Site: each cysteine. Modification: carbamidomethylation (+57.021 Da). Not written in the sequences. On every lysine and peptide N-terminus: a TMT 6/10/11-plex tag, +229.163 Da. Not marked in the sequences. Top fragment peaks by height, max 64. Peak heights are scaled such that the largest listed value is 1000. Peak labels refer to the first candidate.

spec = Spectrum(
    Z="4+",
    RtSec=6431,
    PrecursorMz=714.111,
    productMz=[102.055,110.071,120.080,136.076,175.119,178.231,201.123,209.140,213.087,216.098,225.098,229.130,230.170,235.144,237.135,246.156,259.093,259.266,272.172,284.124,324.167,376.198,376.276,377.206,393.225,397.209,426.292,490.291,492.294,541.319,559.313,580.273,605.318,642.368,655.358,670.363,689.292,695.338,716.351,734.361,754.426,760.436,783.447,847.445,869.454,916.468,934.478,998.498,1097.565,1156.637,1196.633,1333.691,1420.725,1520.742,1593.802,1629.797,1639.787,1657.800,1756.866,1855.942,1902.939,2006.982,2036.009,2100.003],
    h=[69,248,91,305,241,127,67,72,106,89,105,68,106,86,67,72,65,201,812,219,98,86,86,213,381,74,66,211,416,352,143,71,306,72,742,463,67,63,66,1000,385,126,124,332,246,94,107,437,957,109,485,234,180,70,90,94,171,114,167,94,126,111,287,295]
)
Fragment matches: y1 175.119; y2 246.156; y3 393.225; y4 492.294; y5 655.358; y6 754.426; y7 869.454; y8 998.498; y9 1097.565; y10 1196.633; y11 1333.691; y12 1420.725; y17 2006.982; b1 377.206; b2 490.291; b3 605.318; b4 734.361; b5 847.445; b6 934.478; b11 1520.742; b12 1657.800; b13 1756.866; b14 1855.942; b16 2100.003; y2-NH3 229.130; y3-NH3 376.198; y16-NH3 1902.939; b2-CH4SO 426.292; b3-CH4SO 541.319; b4-CH4SO 670.363; b4-H2O 716.351; b5-CH4SO 783.447; b6-H2O 916.468; b12-CH4SO 1593.802; b12-H2O 1639.787; b16-CH4SO 2036.009; a12 1629.797; LS internal 201.123; HV-CO internal 209.140; SQ internal 216.098; SH internal 225.098; HV internal 237.135; EE internal 259.093; SHV internal 324.167; imm. E 102.055; imm. H 110.071; imm. F 120.080; imm. Y 136.076; tag ion 230.170
Match: M(+15.99)LN(+0.98)ELSQEELSHVVEDVYVFAR
Certainty: almost certain, 99%
Elemental formula: C123[13C]4H198N29[15N]O42S
Calculated monoisotopic mass: 2852.4105 Da
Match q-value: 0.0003
Source protein: Calcium-transporting ATPase (yloB, O34431)
Measured neutral mass: 2852.415 Da
Residues the ladder does not order: Q7-L10

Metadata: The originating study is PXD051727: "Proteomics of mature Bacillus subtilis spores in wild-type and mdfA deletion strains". The sample was sourced from Bacillus subtilis PY79. Experimental condition: strain: PY79; material: mature spores; extract: high pH reversed-phase peptide fraction; fraction: 2. Digested with trypsin. Which instrument? Orbitrap Fusion.